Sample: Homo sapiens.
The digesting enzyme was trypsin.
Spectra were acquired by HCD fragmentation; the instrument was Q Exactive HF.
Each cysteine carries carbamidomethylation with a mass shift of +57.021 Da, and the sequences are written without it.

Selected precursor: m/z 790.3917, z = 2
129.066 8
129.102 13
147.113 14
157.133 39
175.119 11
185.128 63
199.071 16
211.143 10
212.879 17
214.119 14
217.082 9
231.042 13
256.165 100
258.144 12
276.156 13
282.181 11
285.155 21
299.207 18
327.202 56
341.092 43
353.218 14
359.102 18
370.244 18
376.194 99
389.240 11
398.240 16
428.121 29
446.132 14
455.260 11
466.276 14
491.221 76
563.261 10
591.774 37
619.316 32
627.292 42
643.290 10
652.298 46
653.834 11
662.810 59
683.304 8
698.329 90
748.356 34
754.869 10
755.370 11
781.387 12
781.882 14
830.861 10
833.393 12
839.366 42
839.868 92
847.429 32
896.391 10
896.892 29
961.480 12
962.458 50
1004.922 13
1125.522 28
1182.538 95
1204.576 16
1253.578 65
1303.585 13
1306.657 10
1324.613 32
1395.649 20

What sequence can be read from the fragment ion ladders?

A precursor at m/z 790.3917 with charge 2+ means a neutral mass of 1578.769 Da.

y ions: C-terminus first, starting mass water plus a proton (19.018):
y1 175.119: +156.101 = R
y3 376.194: +201.075 = a gap, perhaps N + S
y4 491.221: +115.027 = perhaps D
y5 619.316: +128.095 = K
y6 748.356: +129.040 = E
y7 847.429: +99.073 = V
y8 962.458: +115.029 = D
y9 1125.522: +163.064 = Y
y10 1182.538: +57.016 = G
y11 1253.578: +71.040 = A
y12 1324.613: +71.035 = A
y13 1395.649: +71.036 = A
From: last y ion; to: whole peptide (MH+); difference: 184.13 = a gap, perhaps A + L/I

Reading the b ions from the N-terminus, with a proton (1.007) as the start:
b2 185.128: +184.121 = a gap, perhaps A + L/I
b3 256.165: +71.037 = A
b4 327.202: +71.037 = A
b5 398.240: +71.038 = A
b6 455.260: +57.020 = G
b? 1204.576: +749.316 = residues left unassigned
MH+ - H2O - last b ion: 357.19 = residues left unassigned

Combined: {184.121}AAAGYDVEK{115.027}{201.075}R. These steps give only the mass of each gap.

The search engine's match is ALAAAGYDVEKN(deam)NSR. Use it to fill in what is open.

Gap 184.121 -> AL (184.121)
Gap 115.027 -> N(deam) (115.027)
Gap 201.075 -> NS (201.075)
Peptide mass: 1578.764 Da (calculated).

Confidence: 99%
Fragment annotation: [(256.165, "b3"), (376.194, "y3"), (1182.538, "y10"), (698.329, "y13^2+"), (491.221, "y4"), (1253.578, "y11"), (185.128, "b2"), (662.810, "y12^2+"), (327.202, "b4"), (962.458, "y8"), (627.292, "y11^2+"), (157.133, "a2"), (591.774, "y10^2+"), (748.356, "y6"), (1324.613, "y12"), (619.316, "y5"), (847.429, "y7"), (1125.522, "y9"), (1395.649, "y13"), (299.207, "a4"), (370.244, "a5"), (398.240, "b5"), (1204.576, "b12"), (214.119, "int(AAA)"), (781.882, "prec-NH3^2+"), (781.387, "prec-H2O^2+"), (258.144, "int(EK)"), (755.370, "y14^2+ isotope"), (175.119, "y1"), (455.260, "b6"), (563.261, "y9^2+"), (754.869, "y14^2+"), (129.066, "int(AG)")]